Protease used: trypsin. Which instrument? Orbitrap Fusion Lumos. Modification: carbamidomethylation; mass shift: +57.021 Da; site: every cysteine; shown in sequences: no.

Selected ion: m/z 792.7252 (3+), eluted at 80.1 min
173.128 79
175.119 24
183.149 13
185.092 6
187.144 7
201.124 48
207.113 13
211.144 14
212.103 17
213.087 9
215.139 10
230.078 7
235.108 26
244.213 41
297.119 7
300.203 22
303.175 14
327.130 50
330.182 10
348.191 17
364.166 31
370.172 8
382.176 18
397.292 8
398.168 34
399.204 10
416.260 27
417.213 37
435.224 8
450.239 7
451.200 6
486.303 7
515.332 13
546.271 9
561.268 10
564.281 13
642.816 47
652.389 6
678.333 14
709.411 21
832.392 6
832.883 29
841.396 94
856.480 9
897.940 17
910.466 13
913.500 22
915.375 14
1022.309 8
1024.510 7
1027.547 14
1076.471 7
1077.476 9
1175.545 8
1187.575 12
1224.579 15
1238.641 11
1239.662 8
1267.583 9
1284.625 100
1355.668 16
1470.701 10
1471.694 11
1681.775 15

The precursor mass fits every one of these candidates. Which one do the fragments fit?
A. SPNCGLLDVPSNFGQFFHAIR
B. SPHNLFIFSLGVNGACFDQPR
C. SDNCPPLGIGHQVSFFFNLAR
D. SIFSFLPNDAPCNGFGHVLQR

Selected: D, SIFSFLPNDAPCNGFGHVLQR.

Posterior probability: 99%
What each peak is:
y11	1284.625
y15++	841.396
a2	173.128
internal PND	327.130
b2	201.124
y11++	642.816
b4-H2O	417.213
internal PNDA	398.168
internal FSF-H2O	364.166
y15-NH3++	832.883
y3	416.260
internal FS	235.108
y1	175.119
y8	913.500
y6	709.411
internal FSF	382.176
internal PN	212.103
y16++	897.940
b3	348.191
y12	1355.668
y15	1681.775
y2	303.175
y12++	678.333
internal LP	211.144
y9	1027.547
y4	515.332
b5-H2O	564.281
internal FS-CO	207.113
internal LP-CO	183.149
y10	1187.575
y13 isotope	1471.694
b3-H2O	330.182
y13	1470.701
y7	856.480
b4	435.224
internal ND	230.078
y15-H2O++	832.392
y5	652.389